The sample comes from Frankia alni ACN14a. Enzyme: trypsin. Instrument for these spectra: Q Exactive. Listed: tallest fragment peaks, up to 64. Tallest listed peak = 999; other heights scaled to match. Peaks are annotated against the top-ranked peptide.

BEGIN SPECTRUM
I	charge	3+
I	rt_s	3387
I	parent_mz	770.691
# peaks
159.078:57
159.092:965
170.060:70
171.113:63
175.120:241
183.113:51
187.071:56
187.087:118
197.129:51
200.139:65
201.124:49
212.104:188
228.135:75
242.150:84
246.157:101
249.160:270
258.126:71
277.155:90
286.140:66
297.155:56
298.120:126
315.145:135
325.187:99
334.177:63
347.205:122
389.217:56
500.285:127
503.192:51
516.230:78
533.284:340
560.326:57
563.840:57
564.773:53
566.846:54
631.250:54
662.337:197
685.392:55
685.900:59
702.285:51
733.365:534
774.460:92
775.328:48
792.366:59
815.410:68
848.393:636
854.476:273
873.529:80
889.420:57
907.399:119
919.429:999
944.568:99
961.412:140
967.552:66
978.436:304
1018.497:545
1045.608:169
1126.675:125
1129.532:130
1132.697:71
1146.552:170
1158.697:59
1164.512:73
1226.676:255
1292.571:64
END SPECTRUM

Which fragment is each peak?
y1 +R at 175.12, y2 +A at 246.16, y3 +T at 347.21, y4 +W at 533.28, y6 +AE at 733.37, y7 +D at 848.39, y8 +A at 919.43, y9 +V at 1018.50, y10 +Q at 1146.55, b2 +YI at 277.16, b3 +G at 334.18, b7 at 792.37, b8 +D at 907.40, b9 +A at 978.44, b10 +W at 1164.51, b11 +Q at 1292.57, y10-NH3 at 1129.53, y10-H2O++ at 564.77, b9-NH3 at 961.41, a2 at 249.16, DA-CO internal at 159.08, IG internal at 171.11, DA internal at 187.07, NL-CO internal at 200.14, NL internal at 228.14, IGA internal at 242.15, AW internal at 258.13, VAD internal at 286.14, WQ internal at 315.15, C[+57.0215]NLD internal at 503.19, imm. W at 159.09

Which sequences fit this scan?
YIGAC[+57.0215]NLDAWQVADAEWTAR
Reliability: confident

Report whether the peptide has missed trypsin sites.
Zero missed sites.

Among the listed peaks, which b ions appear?
b2, b3, b7, b8, b9, b10 and b11.